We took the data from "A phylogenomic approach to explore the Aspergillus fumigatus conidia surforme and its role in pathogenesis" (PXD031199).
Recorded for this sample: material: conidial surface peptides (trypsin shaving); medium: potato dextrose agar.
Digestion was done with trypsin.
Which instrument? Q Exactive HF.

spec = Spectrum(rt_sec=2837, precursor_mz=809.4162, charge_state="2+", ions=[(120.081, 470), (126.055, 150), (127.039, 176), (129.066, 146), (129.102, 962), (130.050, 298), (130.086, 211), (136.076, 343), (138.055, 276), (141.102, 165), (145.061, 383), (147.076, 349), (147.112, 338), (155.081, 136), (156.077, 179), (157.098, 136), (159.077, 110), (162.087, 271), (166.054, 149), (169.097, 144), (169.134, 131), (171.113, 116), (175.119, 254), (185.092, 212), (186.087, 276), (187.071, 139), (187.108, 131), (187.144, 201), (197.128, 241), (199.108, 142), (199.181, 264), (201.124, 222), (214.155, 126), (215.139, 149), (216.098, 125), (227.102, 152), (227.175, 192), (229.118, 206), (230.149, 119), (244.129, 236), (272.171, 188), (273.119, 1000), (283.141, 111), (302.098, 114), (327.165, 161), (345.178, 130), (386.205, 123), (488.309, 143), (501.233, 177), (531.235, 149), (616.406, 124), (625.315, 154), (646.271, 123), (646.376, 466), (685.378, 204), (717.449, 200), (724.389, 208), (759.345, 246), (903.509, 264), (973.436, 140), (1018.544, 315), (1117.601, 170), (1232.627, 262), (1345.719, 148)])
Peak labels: 147.112 y1 +K, 488.309 y4 +DLL, 616.406 y5 +K, 717.449 y6 +T, 903.509 y8 +AD, 1018.544 y9 +D, 1117.601 y10 +V, 1232.627 y11 +D, 1345.719 y12 +L, 145.061 b2 +SG, 273.119 b3 +Q, 386.205 b4 +L, 501.233 b5 +D, 129.102 y1-H2O, 130.086 y1-NH3, 302.098 int(DAD), 327.165 int(DTK-H2O), 345.178 int(DTK)
Likeliest peptide: SGQLDVDADTKDLLK (confidence 0.99)
Backbone bonds with an ion: 10 of 14 | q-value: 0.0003 | Precursor neutral mass: 1616.818 Da | Cleavage: one end was not made by the enzyme | Order not fixed by the main ion series: S1-G2, A8-D9, D12-L14